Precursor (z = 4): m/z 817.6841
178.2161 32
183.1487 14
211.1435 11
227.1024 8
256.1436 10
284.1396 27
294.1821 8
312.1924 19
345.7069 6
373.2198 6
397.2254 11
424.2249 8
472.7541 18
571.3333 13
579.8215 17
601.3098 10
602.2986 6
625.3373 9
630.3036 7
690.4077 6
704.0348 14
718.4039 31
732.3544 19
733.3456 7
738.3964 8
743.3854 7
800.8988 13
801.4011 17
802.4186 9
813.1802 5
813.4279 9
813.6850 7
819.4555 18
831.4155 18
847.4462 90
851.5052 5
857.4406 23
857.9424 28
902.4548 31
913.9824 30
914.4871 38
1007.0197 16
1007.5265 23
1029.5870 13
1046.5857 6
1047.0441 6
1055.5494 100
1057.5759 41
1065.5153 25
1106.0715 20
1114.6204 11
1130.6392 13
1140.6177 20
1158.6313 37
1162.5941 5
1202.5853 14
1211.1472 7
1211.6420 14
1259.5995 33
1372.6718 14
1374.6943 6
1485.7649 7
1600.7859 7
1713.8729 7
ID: IRFPGFEPLTPWILDLLGHYAVMNNPTR, 0.99
Modifications: none | Formula: C154H231N39O38S | Mass error: +0.3 ppm | Backbone bonds with an ion: 20 of 27 | Protein: Interleukin enhancer-binding factor 2 (ILF2, Q12905) | Location: 232-259
Annotation:
m/z 373.2198: y3
m/z 601.3098: y5
m/z 732.3544: y6
m/z 831.4155: y7
m/z 902.4548: y8
m/z 1065.5153: y9
m/z 1202.5853: y10
m/z 1259.5995: y11
m/z 630.3036: y11++
m/z 1372.6718: y12
m/z 1485.7649: y13
m/z 743.3854: y13++
m/z 1600.7859: y14
m/z 800.8988: y14++
m/z 1713.8729: y15
m/z 857.4406: y15++
m/z 913.9824: y16++
m/z 1007.0197: y17++
m/z 1055.5494: y18++
m/z 704.0348: y18+++
m/z 1106.0715: y19++
m/z 1211.1472: y21++
m/z 571.3333: b5
m/z 718.4039: b6
m/z 847.4462: b7
m/z 424.2249: b7++
m/z 472.7541: b8++
m/z 1057.5759: b9
m/z 1158.6313: b10
m/z 579.8215: b10++
m/z 1047.0441: y18-NH3++
m/z 1140.6177: b10-H2O
m/z 690.4077: a6
m/z 819.4555: a7
m/z 1029.5870: a9
m/z 1130.6392: a10
m/z 813.1802: prec-H2O++++
m/z 813.4279: prec-NH3++++
m/z 183.1487: int. PL-CO
m/z 211.1435: int. PL
m/z 227.1024: int. EP
m/z 256.1436: int. PW-CO
m/z 284.1396: int. PW
m/z 294.1821: int. PLT-H2O
m/z 312.1924: int. PLT
m/z 397.2254: int. PWI
m/z 625.3373: int. PWILD
m/z 801.4011: y14++ isotope
m/z 813.6850: prec-NH3++++ isotope
m/z 857.9424: y15++ isotope
m/z 914.4871: y16++ isotope
m/z 1007.5265: y17++ isotope
m/z 1211.6420: y21++ isotope

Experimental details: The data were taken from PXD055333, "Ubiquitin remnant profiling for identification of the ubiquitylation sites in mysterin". The sample was sourced from Homo sapiens. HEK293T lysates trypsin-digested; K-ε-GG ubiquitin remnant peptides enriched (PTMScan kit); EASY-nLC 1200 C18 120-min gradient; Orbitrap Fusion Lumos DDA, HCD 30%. Proteolysis: trypsin. Note that the data were acquired on Orbitrap Fusion Lumos with HCD fragmentation.